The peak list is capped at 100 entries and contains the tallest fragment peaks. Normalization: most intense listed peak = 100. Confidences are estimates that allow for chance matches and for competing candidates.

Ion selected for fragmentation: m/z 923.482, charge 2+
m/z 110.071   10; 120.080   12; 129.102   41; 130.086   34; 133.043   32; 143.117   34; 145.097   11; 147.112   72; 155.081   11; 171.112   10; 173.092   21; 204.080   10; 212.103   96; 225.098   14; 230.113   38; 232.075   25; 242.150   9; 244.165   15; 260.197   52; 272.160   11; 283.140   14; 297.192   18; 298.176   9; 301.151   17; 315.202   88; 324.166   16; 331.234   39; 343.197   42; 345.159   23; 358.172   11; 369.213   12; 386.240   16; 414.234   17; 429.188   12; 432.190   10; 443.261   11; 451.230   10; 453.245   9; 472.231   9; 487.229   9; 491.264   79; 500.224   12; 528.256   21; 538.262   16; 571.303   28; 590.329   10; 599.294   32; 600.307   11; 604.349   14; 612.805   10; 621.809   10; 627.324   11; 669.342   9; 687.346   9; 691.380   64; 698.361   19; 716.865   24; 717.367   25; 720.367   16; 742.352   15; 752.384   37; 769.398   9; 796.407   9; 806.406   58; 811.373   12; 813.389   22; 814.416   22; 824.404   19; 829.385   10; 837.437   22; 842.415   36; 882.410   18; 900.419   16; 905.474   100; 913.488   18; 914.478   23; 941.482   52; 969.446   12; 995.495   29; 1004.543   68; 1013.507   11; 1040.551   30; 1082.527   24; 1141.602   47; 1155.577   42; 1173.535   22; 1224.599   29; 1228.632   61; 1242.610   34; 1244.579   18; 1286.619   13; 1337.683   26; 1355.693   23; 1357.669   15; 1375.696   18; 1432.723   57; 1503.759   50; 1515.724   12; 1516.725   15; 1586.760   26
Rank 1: ATGIAGFSHVVDSIC(+57.02)AIK (0.99)
PTMs: carbamidomethylation on C15
Share of listed intensity explained: 80%
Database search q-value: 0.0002
Neutral mass: 1844.949 Da
Ion assignments: {"y8": 905.47, "b3-H2O": 212.10, "a4": 315.20, "y4": 491.26, "y1": 147.11, "y9": 1004.54, "y6": 691.38, "y11": 1228.63, "y7": 806.41, "y13": 1432.72, "y2": 260.20, "b10": 941.48, "y14": 1503.76, "y10": 1141.60, "b12": 1155.58, "b4": 343.20, "y1-H2O": 129.10, "y3": 331.23, "b3": 230.11, "y14^2+": 752.38, "b9": 842.42, "b13": 1242.61, "int GI-CO": 143.12, "y1-NH3": 130.09, "immonium C(cam)": 133.04, "b11": 1040.55, "b13-H2O": 1224.60, "y10^2+": 571.30, "b16": 1586.76, "b14-H2O": 1337.68, "int C(+57.02)A": 232.08, "y13^2+ isotope": 717.37, "y13^2+": 716.87, "precursor-H2O^2+": 914.48, "b14": 1355.69, "int IC(+57.02)A": 345.16, "y16^2+": 837.44, "a9": 814.42, "b2": 173.09, "b9-H2O": 824.40, "a10": 913.49, "y12": 1375.70, "b5": 414.23, "int SHV": 324.17, "a5": 386.24, "b15 isotope": 1516.73, "int SH": 225.10, "y5": 604.35, "b15": 1515.72, "int GFSH": 429.19, "immonium F": 120.08, "a2": 145.10, "b2-H2O": 155.08, "b7-H2O": 600.31, "int TGI": 272.16, "b13^2+": 621.81, "immonium H": 110.07, "b13-H2O^2+": 612.81, "int HVVD": 451.23, "int GI": 171.11, "int SIC(+57.02)A": 432.19, "int C(+57.02)A-CO": 204.08, "b8-H2O": 687.35, "int GIA": 242.15, "b14-H2O^2+": 669.34, "b6-H2O": 453.25}

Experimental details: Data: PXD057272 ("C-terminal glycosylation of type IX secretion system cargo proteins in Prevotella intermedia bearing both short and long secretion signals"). The sample analysed here came from Prevotella intermedia ATCC 25611 = DSM 20706. Sample details: strain: ATCC 25611; medium: brain-heart infusion and tryptic soy broth with hemin, vitamin K and cysteine; time: 24 h growth. The peptides come from proteins digested with trypsin. Instrument = Orbitrap Fusion Lumos.